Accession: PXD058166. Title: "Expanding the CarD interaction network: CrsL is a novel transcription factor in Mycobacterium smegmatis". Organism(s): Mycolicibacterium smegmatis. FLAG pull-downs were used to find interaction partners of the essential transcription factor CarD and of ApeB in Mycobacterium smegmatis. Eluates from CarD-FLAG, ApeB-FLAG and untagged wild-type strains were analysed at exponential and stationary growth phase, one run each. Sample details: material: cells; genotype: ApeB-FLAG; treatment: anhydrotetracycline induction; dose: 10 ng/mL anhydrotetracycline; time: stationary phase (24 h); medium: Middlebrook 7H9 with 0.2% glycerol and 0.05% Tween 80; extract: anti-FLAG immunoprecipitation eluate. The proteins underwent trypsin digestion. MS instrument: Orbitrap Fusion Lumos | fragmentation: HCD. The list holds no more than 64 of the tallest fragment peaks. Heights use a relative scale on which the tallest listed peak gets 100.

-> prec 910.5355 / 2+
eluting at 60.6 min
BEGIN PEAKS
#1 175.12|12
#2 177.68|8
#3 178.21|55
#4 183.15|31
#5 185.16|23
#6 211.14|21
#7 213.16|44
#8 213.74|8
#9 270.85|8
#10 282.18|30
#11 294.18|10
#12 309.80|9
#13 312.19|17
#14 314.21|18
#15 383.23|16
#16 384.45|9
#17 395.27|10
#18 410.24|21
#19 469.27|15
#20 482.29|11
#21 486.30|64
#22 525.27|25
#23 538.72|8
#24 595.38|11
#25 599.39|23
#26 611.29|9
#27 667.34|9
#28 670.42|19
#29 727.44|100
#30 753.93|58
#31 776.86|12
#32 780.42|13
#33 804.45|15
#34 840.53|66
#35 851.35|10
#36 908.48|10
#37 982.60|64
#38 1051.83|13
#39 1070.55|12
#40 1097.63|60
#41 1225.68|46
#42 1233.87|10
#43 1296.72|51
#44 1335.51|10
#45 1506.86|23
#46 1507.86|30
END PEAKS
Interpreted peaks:
* 175.12 = y1 +R
* 486.30 = y4 +PTL
* 599.39 = y5 +L
* 670.42 = y6 +A
* 727.44 = y7 +G
* 840.53 = y8 +L
* 982.60 = y10 +AA
* 1097.63 = y11 +D
* 1225.68 = y12 +Q
* 1296.72 = y13 +A
* 1506.86 = y15 +PL
* 753.93 = y15^2
* 804.45 = y16^2 +T
* 213.16 = b2 +LV
* 314.21 = b3 +T
* 595.38 = b6 +PLA
* 469.27 = y4-NH3
* 185.16 = a2
* 183.15 = PL-CO internal
* 211.14 = PL internal
* 282.18 = PLA internal
* 294.18 = TPL-H2O internal
* 312.19 = TPL internal
* 383.23 = TPLA internal
* 410.24 = PLAQ internal
* 525.27 = PLAQD internal
* 1507.86 = y15 M+1
Top hit: LVTPLAQDAALGALPTLR (prob. 0.99)
Modifications: none | Calculated mass: 1819.0567 Da | Precursor mass error: -0.2 ppm | Explained intensity: 80% | Bond coverage: 12 of 17 | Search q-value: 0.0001 | Taxon: Mycolicibacterium smegmatis | Observed mass: 1819.056 Da | Stretches of unproven order: L1-V2, P4-L5, P15-L17